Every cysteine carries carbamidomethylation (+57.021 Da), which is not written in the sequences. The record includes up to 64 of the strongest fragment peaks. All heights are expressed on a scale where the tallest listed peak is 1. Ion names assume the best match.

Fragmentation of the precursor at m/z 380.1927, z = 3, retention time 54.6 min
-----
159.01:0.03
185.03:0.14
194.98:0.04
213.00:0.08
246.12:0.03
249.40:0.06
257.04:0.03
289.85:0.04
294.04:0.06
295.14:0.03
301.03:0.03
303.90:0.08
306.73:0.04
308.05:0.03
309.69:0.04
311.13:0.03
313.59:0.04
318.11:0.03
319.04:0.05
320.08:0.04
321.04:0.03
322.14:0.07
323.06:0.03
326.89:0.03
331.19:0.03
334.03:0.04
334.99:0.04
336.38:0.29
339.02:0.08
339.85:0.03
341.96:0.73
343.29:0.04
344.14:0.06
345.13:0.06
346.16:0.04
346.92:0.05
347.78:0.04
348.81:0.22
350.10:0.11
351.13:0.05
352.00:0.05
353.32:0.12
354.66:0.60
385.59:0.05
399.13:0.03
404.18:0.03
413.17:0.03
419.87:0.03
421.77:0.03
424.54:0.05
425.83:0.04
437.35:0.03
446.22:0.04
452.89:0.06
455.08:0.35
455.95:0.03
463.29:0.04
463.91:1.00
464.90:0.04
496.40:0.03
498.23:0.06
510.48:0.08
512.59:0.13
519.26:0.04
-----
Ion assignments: y7++ 463.91, y8+++ 341.96, a2 185.03, y8++ 512.59, y4 498.23, b3 399.13
Rank 1: DPWNKLQHT 0.99
Elemental formula: C51H75N15O15 | Calculated monoisotopic mass: 1137.5567 Da | Bond coverage: 4 of 8 | Taxon: Schizosaccharomyces pombe | Observed mass: 1137.556 Da | Order taken from the database: N4-K5, L6-T9

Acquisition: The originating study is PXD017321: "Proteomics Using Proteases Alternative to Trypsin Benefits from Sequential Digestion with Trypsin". The sample material stems from Schizosaccharomyces pombe OY26. Recorded for this sample: strain: oy26; material: whole cell lysate; extract: in-gel digest with AspN. Digestion was done with Asp-N. Data were collected with CID fragmentation on LTQ Orbitrap Elite. Fragment m/z values are accurate only to about 0.5.